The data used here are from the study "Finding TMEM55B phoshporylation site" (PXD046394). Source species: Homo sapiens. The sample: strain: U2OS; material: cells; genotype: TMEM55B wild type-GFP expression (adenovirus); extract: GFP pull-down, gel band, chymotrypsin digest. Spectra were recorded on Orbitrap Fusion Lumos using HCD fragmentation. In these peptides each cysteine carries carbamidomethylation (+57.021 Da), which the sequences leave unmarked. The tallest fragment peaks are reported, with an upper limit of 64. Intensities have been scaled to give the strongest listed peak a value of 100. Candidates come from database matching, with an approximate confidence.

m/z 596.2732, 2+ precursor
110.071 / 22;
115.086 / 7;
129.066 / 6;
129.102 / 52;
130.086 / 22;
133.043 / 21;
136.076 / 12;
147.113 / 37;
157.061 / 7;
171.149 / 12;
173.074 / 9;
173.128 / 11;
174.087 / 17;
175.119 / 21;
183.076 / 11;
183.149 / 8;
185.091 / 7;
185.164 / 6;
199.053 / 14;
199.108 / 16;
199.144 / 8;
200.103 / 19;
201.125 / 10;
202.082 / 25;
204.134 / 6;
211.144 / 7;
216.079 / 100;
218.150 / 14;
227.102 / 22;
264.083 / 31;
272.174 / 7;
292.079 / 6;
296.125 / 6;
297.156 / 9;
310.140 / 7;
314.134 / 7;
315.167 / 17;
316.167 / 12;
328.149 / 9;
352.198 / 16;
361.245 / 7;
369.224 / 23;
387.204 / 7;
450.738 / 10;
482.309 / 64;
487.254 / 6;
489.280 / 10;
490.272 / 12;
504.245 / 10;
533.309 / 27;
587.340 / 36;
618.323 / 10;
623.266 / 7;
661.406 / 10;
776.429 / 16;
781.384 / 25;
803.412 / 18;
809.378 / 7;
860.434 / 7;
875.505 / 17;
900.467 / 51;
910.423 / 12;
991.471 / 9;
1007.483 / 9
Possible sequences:
* CMPSEPETIK: 99%
PTMs: only the fixed ones; Chemical formula: C49H82N12O18S2; Explained intensity: 30%; Bond coverage: 5 of 9; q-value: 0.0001; Species: Homo sapiens; Stretches of unproven order: C1-M2, S4-E5, P6-E7, T8-I9
Peaks accounted for: y1 at 147.11 | y3 at 361.25 | y5 at 587.34 | y7 at 803.41 | y8 at 900.47 | y8^2+ at 450.74 | b2 at 292.08 | y1-H2O at 129.10 | y1-NH3 at 130.09 | a1 at 133.04 | a2 at 264.08 | internal PSE-H2O at 296.13 | internal PET-H2O at 310.14 | internal PSE at 314.13 | internal PET at 328.15
Another precursor seems to contribute: NSLVDKPFAAK [z=2] - b2 at 202.08 | y2 at 218.15 | b3 at 315.17 | y5 at 533.31 | y6 at 661.41 | y7 at 776.43 | y8 at 875.51